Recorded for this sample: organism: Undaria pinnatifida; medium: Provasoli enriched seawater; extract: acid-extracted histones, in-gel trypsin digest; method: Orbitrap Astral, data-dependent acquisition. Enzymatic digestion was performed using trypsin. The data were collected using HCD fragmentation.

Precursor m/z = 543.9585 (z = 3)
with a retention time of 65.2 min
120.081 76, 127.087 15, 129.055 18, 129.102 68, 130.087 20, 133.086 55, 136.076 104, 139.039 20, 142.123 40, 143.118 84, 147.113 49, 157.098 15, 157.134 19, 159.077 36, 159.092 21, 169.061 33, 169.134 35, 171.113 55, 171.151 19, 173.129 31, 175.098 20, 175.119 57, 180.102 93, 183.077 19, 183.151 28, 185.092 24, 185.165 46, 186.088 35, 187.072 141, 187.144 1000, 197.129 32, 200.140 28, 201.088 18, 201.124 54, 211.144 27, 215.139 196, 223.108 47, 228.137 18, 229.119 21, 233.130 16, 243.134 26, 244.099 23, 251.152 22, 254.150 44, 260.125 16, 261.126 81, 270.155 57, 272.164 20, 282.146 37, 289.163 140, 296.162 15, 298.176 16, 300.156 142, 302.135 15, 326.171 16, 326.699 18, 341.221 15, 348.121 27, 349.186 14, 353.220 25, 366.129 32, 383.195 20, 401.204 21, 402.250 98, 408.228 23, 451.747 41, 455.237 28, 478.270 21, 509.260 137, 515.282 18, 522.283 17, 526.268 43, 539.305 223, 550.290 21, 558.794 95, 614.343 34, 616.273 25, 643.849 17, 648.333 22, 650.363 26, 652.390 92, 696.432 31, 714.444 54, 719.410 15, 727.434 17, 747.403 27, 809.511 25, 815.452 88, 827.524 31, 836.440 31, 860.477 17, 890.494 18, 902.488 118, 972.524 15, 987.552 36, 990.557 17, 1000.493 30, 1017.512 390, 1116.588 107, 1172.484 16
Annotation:
175.119 → y1 +R
289.163 → y3 +GG
402.250 → y4 +I
539.305 → y5 +H
270.155 → y5^2
652.390 → y6 +I
326.699 → y6^2
815.452 → y7 +Y
408.228 → y7^2
902.488 → y8 +S
451.747 → y8^2
1017.512 → y9 +N[+0.9840]
509.260 → y9^2
1116.588 → y10 +V
558.794 → y10^2
643.849 → y12^2 +GL
215.139 → b2 +TI
401.204 → b4 +EG
522.283 → y5-NH3
1000.493 → y9-NH3
197.129 → b2-H2O
326.171 → b3-H2O
383.195 → b4-H2O
187.144 → a2
143.118 → int GL-CO
159.077 → int EG-CO
169.061 → int EG-H2O
171.113 → int GL
187.072 → int EG
228.137 → int IGG
243.134 → int IE
251.152 → int IH
282.146 → int IEG-H2O
300.156 → int IEG
302.135 → int VN[+0.9840]S
348.121 → int N[+0.9840]SY-H2O
366.129 → int N[+0.9840]SY
136.076 → immonium Y
Proposed peptides:
1. TIEGLVN[+0.9840]SYIHIGGR, 99%
Mods: deamidation on N7 | Formula: C72H116N20O23 | Mass error: +0.9 ppm | Intensity explained: 67% | Bond coverage: 12 of 14 | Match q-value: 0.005 | Source protein: Elongation factor Ts, mitochondrial (tsf, A0A6B7IKG3) | Position in protein: 57-71